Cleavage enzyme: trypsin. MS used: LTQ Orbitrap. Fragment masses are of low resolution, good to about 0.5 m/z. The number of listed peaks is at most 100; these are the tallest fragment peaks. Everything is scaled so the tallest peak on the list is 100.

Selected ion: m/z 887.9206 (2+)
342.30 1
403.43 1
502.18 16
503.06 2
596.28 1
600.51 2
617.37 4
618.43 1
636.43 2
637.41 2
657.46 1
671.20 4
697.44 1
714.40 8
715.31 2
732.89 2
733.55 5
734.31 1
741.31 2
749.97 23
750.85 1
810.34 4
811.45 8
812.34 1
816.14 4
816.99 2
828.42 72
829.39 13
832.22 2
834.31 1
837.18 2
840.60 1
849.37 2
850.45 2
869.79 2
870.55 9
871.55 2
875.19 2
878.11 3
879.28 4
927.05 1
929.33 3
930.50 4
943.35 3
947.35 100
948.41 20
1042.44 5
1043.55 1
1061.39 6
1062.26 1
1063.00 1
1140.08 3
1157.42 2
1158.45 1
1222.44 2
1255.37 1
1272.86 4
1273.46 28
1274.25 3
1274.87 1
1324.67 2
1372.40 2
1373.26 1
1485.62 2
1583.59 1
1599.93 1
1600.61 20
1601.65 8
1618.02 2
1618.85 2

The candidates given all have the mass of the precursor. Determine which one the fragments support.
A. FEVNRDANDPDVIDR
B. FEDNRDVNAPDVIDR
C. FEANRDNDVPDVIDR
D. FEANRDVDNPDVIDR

Option D, FEANRDVDNPDVIDR. Tally of matched b and y ions: 15 for A, 12 for B, 17 for C and 19 for D.

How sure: 99%
Assignments: 502.18 (y(4)); 617.37 (y(5)); 714.40 (y(6)); 828.42 (y(7)); 943.35 (y(8)); 1042.44 (y(9)); 749.97 (y(13) 2+); 947.35 (b(8)); 1061.39 (b(9)); 1273.46 (b(11)); 1485.62 (b(13)); 1600.61 (b(14)); 810.34 (y(7)-H2O); 811.45 (y(7)-NH3); 929.33 (b(8)-H2O); 503.06 (y(4) M+1); 618.43 (y(5) M+1); 812.34 (y(7)-NH3 M+1); 829.39 (y(7) M+1); 948.41 (b(8) M+1); 1043.55 (y(9) M+1); 1062.26 (b(9) M+1); 1601.65 (b(14) M+1)